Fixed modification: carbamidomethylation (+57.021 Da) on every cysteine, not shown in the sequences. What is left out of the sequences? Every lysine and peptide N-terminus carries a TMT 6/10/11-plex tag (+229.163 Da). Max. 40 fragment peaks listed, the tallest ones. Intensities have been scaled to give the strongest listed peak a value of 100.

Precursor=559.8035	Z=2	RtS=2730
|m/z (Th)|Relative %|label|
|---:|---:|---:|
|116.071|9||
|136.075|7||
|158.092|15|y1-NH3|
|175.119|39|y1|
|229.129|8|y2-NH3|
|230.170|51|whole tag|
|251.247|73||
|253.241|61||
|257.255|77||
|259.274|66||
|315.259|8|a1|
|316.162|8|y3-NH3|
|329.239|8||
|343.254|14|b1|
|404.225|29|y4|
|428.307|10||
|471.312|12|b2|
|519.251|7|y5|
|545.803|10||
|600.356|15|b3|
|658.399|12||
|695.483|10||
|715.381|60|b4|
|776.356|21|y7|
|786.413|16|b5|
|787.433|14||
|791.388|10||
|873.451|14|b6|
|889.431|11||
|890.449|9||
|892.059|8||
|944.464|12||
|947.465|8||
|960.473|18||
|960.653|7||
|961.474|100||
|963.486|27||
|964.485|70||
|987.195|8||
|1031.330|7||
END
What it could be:
1. LQEDASAR (very high, 99%)
Modifications: only the fixed ones | Chemical formula: C43[13C]4H80N13[15N]O17 | Calculated monoisotopic mass: 1117.5930 Da | Mass error: -0.5 ppm | Cleavages seen: 7 of 7 | Source protein: Sperm flagellar protein 2 (MGAL_10B022787, A0A8B6BJV7) | Species: Mytilus galloprovincialis | Neutral mass: 1117.592 Da

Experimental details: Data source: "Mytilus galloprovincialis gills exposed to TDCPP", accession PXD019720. The sample was prepared from Mytilus galloprovincialis. Recorded for this sample: run type: fraction series; material: gills; mixed conditions: control, solvent control (acetone) and TDCPP 10 µg/L at 7 and 28 days; extract: high pH reversed-phase peptide fraction; fraction: fraction 1. Digested with trypsin. What were the spectra measured on? LTQ Orbitrap Elite.